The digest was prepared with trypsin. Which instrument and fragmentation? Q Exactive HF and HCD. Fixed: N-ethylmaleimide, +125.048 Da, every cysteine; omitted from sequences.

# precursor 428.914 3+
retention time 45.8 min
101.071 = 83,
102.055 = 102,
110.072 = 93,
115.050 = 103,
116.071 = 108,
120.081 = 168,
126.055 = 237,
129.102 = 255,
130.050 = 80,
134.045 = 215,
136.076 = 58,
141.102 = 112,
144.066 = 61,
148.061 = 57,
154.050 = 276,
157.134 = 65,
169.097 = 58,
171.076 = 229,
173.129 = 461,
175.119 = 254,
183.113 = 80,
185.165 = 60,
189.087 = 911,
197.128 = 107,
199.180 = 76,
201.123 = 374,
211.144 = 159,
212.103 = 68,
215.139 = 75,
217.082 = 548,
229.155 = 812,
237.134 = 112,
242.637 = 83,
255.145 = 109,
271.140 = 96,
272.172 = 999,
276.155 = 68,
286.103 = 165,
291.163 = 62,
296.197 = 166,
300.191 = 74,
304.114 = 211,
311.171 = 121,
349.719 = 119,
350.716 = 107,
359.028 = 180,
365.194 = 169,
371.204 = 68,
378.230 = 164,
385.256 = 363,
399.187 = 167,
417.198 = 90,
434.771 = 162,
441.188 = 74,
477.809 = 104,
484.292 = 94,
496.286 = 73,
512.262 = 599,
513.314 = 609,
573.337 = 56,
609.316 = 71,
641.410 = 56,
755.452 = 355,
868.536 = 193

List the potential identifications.
  SESLIK(gg)QIPR	0.99

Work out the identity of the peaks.
y1+: 175.119
y2+: 272.172
y3+: 385.256
y4+: 513.314
y5+: 755.452
y5++: 378.230
y6+: 868.536
y6++: 434.771
b2+: 217.082
b3+: 304.114
b4+: 417.198
y2-NH3+: 255.145
y4-NH3+: 496.286
b3-H2O+: 286.103
b4-H2O+: 399.187
a2+: 189.087
internal SL-CO: 173.129
internal SL-H2O: 183.113
internal SL: 201.123
internal IP: 211.144
internal K(gg)Q: 371.204
Q immonium: 101.071
E immonium: 102.055

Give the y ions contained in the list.
y1, y2, y3, y4, y5 and y6.